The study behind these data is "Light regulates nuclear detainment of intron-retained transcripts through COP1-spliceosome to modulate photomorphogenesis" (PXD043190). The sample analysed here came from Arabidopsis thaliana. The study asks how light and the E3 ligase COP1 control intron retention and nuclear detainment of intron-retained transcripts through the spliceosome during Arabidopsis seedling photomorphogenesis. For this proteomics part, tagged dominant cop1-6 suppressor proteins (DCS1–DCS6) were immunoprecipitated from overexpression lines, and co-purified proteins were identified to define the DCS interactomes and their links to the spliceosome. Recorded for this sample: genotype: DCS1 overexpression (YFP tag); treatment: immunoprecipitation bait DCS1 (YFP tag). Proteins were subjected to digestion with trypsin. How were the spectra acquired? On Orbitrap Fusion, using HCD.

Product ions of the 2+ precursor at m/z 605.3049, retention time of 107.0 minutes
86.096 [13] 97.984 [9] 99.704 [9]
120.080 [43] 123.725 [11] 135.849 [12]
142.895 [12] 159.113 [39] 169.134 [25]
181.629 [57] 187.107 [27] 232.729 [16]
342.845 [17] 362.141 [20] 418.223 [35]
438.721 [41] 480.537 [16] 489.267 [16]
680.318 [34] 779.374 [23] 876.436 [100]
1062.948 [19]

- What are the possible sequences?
  SVFPVFDWGR - firm, 99%

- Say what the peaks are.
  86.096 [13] [?] 97.984 [9] [?] 99.704 [9] [?]
120.080 [43] [imm F] 123.725 [11] [?] 135.849 [12] [?]
142.895 [12] [?] 159.113 [39] [a2] 169.134 [25] [?]
181.629 [57] [?] 187.107 [27] [b2] 232.729 [16] [?]
342.845 [17] [?] 362.141 [20] [?] 418.223 [35] [y3]
438.721 [41] [y7(2+)] 480.537 [16] [?] 489.267 [16] [?]
680.318 [34] [y5] 779.374 [23] [y6] 876.436 [100] [y7]
1062.948 [19] [?]

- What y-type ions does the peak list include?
  y3, y5, y6 and y7.